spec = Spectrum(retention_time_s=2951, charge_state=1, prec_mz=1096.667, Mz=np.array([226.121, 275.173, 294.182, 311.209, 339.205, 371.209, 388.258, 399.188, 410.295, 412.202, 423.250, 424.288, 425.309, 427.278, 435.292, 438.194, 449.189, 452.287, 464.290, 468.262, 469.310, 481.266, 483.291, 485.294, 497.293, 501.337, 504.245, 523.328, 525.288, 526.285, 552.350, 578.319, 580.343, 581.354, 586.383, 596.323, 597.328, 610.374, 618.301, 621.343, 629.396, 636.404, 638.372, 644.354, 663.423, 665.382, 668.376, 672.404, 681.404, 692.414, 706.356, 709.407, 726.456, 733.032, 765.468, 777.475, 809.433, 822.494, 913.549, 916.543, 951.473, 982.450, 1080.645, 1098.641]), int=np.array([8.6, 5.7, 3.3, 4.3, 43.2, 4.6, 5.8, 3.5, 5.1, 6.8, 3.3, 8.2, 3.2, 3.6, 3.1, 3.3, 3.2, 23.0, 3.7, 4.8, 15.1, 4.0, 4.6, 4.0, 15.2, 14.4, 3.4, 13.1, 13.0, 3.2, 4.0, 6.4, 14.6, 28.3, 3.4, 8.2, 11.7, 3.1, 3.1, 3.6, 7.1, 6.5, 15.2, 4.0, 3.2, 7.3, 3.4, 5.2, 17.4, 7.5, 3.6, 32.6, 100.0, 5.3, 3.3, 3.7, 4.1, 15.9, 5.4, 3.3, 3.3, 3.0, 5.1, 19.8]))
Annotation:
726.456  y6
339.205  int. PQI
709.407  b6
452.287  int. PQII
681.404  a6
822.494  b7
580.343  int. PQIIQ
501.337  y4
525.288  int. LWPQ
596.323  b5
629.396  y5
412.202  int. WPQ
578.319  b5-18
388.258  y3
275.173  y2
468.262  b4
371.209  b3
483.291  int. QIIQ
526.285  int. LWPQ 13C
Plausible peptides:
1. ALWPQIIQK | 99%
Elemental formula: C53H85N13O12
Theoretical neutral mass: 1095.6441 Da
Share of listed intensity explained: 54%
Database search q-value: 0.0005
Source protein: N-acetylneuraminate (7)9-O-acetyltransferase (CASD1, Q96PB1)
Residues: 533-541
Organism: Homo sapiens

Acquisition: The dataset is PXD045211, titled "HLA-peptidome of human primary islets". Source organism: Homo sapiens. Sample details: material: pancreatic islets; clinical group: non-diabetic donor; treatment: none (untreated); extract: HLA class I-bound peptides (W6/32 immunoprecipitation). Sample preparation did not include digestion with a protease. Note that the instrument was timsTOF SCP.